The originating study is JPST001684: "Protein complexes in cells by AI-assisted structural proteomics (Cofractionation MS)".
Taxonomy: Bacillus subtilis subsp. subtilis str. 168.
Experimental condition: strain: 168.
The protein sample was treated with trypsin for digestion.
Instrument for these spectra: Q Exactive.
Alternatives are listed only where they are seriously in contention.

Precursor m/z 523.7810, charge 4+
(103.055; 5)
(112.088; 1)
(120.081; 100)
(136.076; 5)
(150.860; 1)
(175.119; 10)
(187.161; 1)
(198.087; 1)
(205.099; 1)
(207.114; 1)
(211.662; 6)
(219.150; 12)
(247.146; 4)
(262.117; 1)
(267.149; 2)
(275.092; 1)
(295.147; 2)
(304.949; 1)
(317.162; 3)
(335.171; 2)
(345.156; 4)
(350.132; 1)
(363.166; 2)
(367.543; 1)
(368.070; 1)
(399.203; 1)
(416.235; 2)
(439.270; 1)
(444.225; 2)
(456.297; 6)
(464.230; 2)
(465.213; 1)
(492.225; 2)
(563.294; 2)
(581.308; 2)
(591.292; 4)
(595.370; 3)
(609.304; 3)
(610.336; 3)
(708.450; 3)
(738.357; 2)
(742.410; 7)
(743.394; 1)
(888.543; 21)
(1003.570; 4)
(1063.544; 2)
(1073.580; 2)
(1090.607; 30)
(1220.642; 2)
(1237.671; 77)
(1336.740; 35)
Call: VFGGTFFVFSDYLRPAIR (99%)
PTMs: none; Calculated monoisotopic mass: 2091.0942 Da; Bond coverage: 9 of 17; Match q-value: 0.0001; Protein: Transketolase (tkt, P45694); Neutral mass: 2091.095 Da; Stretches of unproven order: V1-F2, G3-F6, Y12-R14, P15-I17
Explained peaks: {"immonium R-17": 112.088, "immonium F": 120.081, "immonium Y": 136.076, "y1": 175.119, "FG internal": 205.099, "a2": 219.150, "b2": 247.146, "FGG internal": 262.117, "FF-28 internal": 267.149, "FF internal": 295.147, "FGGT internal": 363.166, "y4-17": 439.270, "b5-18": 444.225, "y4": 456.297, "a6": 581.308, "b6-18": 591.292, "y5-17": 595.370, "b6": 609.304, "y10-18^2": 610.336, "y6-17": 708.450, "b7-18": 738.357, "y12^2": 742.410, "y7": 888.543, "y8": 1003.570, "y9-17": 1073.580, "y9": 1090.607, "y10-17": 1220.642, "y10": 1237.671, "y11": 1336.740}